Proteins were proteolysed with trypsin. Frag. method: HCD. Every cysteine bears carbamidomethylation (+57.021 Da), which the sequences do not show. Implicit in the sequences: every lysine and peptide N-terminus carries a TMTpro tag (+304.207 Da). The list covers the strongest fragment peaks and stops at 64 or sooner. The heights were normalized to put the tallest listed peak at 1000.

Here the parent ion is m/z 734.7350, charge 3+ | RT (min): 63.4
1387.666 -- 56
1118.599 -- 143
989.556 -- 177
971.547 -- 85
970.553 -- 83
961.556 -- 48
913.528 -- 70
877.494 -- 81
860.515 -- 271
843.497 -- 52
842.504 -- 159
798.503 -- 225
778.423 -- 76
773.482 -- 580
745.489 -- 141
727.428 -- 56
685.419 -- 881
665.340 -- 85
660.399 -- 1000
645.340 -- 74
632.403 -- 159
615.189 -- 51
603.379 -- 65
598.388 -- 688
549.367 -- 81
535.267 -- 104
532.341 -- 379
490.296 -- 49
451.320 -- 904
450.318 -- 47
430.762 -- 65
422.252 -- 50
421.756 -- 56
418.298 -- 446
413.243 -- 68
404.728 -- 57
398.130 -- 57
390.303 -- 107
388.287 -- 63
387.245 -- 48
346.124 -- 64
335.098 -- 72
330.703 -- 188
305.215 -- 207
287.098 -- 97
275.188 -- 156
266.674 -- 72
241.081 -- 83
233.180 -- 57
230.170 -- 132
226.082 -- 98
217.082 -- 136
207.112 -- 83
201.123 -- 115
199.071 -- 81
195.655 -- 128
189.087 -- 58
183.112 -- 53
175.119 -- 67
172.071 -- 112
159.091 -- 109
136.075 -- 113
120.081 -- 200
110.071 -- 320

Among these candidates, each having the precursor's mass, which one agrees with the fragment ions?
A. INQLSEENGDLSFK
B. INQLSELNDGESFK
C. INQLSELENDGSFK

The answer is INQLSEENGDLSFK, option A.

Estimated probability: 0.99
Peak assignments: immonium F at 120.081; int NG at 172.071; int LS-H2O at 183.112; int SE-CO at 189.087; int SE-H2O at 199.071; int LS at 201.123; int SE at 217.082; int NGD at 287.098; intact tag at 305.215; int SEE at 346.124; a1 at 390.303; b1 at 418.298; y1 at 451.320; b2 at 532.341; y2 at 598.388; a3 at 632.403; b3 at 660.399; y3 at 685.419; a4 at 745.489; b4 at 773.482; y4 at 798.503; b5-H2O at 842.504; b5 at 860.515; y5 at 913.528; a6 at 961.556; y6 at 970.553; b6-H2O at 971.547; b6 at 989.556; b7 at 1118.599; b10-NH3 at 1387.666